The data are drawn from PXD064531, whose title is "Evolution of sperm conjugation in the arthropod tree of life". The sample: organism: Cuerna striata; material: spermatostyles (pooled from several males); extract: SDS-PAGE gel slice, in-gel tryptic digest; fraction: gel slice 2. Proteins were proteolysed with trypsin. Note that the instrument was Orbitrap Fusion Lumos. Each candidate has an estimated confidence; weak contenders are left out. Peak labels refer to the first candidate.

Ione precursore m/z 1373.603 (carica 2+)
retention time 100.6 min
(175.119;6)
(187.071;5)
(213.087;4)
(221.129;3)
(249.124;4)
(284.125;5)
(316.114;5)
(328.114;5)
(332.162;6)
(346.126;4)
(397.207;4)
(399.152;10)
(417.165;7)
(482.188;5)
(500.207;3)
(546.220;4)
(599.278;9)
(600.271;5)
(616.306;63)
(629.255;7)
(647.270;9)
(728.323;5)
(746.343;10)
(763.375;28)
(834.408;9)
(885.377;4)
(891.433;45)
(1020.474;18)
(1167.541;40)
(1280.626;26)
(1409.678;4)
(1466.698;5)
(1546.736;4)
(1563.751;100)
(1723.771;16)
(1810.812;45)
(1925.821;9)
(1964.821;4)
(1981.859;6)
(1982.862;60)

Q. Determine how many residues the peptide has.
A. Length: 25 residues.

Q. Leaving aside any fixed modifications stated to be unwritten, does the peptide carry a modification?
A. Yes. What should be reported: carbamidomethylation on C11.

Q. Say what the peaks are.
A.
* 175.119 = y1 +R
* 616.306 = y5
* 763.375 = y6 +F
* 834.408 = y7 +A
* 891.433 = y8 +G
* 1020.474 = y9 +E
* 1167.541 = y10 +F
* 1280.626 = y11 +I
* 1409.678 = y12 +E
* 1466.698 = y13 +G
* 1563.751 = y14 +P
* 1723.771 = y15 +C[+57.0215]
* 1810.812 = y16 +S
* 1925.821 = y17 +D
* 1982.862 = y18 +G
* 187.071 = b2 +AD
* 316.114 = b3 +E
* 417.165 = b4 +T
* 599.278 = y5-NH3
* 1546.736 = y14-NH3
* 1964.821 = y18-H2O
* 399.152 = b4-H2O
* 546.220 = b5-H2O
* 647.270 = b6-H2O
* 746.343 = b7-H2O
* 221.129 = internal TF-CO
* 249.124 = internal TF
* 284.125 = internal PGE
* 328.114 = internal DET-H2O
* 332.162 = internal FPS
* 346.126 = internal DET
* 397.207 = internal PGEI

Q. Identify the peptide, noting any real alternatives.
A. ADETFTVGDSC[+57.0215]PGEIFEGAFPSQER (confidence 99%)